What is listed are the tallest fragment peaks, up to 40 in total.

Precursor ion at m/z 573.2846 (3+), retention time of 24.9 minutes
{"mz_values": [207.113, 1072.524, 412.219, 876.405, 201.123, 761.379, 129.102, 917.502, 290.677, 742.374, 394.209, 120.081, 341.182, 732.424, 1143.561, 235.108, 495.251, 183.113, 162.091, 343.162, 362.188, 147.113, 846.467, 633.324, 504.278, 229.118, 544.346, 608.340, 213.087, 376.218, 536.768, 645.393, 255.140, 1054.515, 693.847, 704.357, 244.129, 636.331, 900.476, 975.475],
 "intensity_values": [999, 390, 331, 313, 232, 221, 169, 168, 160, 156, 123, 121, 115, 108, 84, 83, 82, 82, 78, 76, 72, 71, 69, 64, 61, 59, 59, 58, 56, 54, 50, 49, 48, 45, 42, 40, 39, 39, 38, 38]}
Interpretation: SFPDKAPVN[+0.9840]GAEQTQK - 0.99
PTMs: deamidation on N9; Chemical formula: C74H116N20O27; Intensity explained: 74%; Protein match: Tight junction protein 1 (Tjp1, P39447); Position in protein: 1500-1515; Species: Mus musculus
Peak identities:
| m/z | ion |
|---|---|
| 147.11 | y(1) |
| 376.22 | y(3) |
| 504.28 | y(4) |
| 633.32 | y(5) |
| 704.36 | y(6) |
| 761.38 | y(7) |
| 876.41 | y(8) |
| 975.48 | y(9) |
| 1072.52 | y(10) |
| 536.77 | y(10)²⁺ |
| 1143.56 | y(11) |
| 636.33 | y(12)²⁺ |
| 693.85 | y(13)²⁺ |
| 742.37 | y(14)²⁺ |
| 495.25 | y(14)³⁺ |
| 235.11 | b(2) |
| 129.10 | y(1)-H2O |
| 244.13 | y(4)-NH3²⁺ |
| 1054.52 | y(10)-H2O |
| 207.11 | a(2) |
| 213.09 | internal PD |
| 341.18 | internal PDK |
| 343.16 | internal VN[+0.9840]GA |
| 412.22 | internal PDKA |
| 608.34 | internal PDKAPV |
| 120.08 | imm. F |

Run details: Species: Mus musculus. Conditions of this sample: material: keratinocytes; genotype: Cre-inducible TurboID-MAP3K1 transgenic. Proteins were cut into peptides with trypsin. MS/MS on Orbitrap Eclipse, fragmentation by HCD.